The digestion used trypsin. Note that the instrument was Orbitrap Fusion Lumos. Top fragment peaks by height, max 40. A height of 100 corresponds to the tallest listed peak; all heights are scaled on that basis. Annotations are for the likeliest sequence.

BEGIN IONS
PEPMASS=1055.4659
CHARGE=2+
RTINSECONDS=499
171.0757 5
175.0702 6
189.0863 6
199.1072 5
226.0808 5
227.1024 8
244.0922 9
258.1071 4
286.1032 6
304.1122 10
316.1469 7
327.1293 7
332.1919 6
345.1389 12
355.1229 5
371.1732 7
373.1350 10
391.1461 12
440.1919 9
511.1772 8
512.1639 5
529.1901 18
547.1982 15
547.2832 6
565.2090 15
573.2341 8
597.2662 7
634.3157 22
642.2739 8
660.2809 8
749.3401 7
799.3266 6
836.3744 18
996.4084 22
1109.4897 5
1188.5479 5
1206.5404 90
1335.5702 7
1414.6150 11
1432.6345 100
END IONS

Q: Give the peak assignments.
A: y3 +GQK (332.1919), y5 +SQ (547.2832), y6 +S (634.3157), y7 +D (749.3401), y8 +S (836.3744), y9 +C(+57.02) (996.4084), y10 +L (1109.4897), y11 +P (1206.5404), y12 +E (1335.5702), y13 +P (1432.6345), b2 +SS (175.0702), b6 (565.2090), y13-H2O (1414.6150), b3-H2O (244.0922), b4-H2O (345.1389), b6-H2O (547.1982), b7-H2O (660.2809), ST-H2O internal (171.0757), ST internal (189.0863), PE-CO internal (199.1072), PE internal (227.1024), TSD-H2O internal (286.1032), TSD internal (304.1122), PLC(+57.02) internal (371.1732), STSD internal (391.1461), PLC(+57.02)SD internal (573.2341), PEPLC(+57.02) internal (597.2662)

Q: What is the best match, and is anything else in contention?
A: SSSTSDIPEPLC(+57.02)SDSSQGQK
Match confidence: 99%

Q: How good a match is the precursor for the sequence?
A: Referenced to the computed m/z of 1055.4657, the error is +0.2 ppm.

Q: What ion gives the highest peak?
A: It is y13 at m/z 1432.6345: the last 13 residues (PEPLCSDSSQGQK), charge 1+.

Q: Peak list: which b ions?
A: b2 and b6.

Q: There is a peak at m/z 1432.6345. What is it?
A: m/z 1432.6345: y13, the last 13 residues (PEPLCSDSSQGQK), charge 1+.